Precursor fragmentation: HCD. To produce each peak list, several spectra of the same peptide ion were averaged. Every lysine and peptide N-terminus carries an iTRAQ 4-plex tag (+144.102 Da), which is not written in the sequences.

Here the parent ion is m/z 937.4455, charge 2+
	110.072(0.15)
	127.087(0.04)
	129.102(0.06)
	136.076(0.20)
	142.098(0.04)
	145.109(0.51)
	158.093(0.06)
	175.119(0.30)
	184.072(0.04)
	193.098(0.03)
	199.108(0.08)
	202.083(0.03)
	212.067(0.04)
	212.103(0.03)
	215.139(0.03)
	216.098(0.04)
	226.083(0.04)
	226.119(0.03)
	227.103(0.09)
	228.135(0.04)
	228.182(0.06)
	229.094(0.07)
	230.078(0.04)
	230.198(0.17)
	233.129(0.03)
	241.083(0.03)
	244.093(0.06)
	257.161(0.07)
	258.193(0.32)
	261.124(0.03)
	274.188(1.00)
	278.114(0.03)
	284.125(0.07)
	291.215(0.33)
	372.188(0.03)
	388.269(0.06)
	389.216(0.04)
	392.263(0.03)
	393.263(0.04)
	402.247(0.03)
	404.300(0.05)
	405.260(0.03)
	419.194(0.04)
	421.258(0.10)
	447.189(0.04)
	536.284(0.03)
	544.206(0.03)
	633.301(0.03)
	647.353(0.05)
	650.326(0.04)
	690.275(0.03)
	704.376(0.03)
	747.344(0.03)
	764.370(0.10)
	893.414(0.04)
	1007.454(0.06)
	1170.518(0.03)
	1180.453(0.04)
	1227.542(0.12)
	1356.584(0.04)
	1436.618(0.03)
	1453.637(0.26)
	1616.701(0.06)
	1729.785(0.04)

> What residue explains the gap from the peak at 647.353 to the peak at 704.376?
Measured gap 57.023 versus residue mass 57.021: a match to glycine (G).

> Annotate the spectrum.
y(1) 175.12, y(2) 274.19, y(3) 389.22, y(4) 536.28, y(5) 650.33, y(6) 764.37, y(7) 893.41, y(8) 1007.45, y(9) 1170.52, y(10) 1227.54, y(11) 1356.58, y(12) 1453.64, y(13) 1616.70, b(1) 258.19, b(2) 421.26, b(4) 647.35, b(5) 704.38, y(1)-17 158.09, y(2)-17 257.16, y(3)-17 372.19, y(5)-17 633.30, y(6)-17 747.34, y(12)-17 1436.62, a(1) 230.20, a(2) 393.26, PE-28 internal 199.11, NE-28 internal 216.10, NE-18 internal 226.08, PE internal 227.10, NN internal 229.09, YP-28 internal 233.13, NE internal 244.09, YP internal 261.12, YN internal 278.11, PEG internal 284.13, YPEG internal 447.19, PEGYNE internal 690.28, imm. Y 136.08, tag ion 145.11

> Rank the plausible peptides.
LYPEGYNENNFDVR - 0.99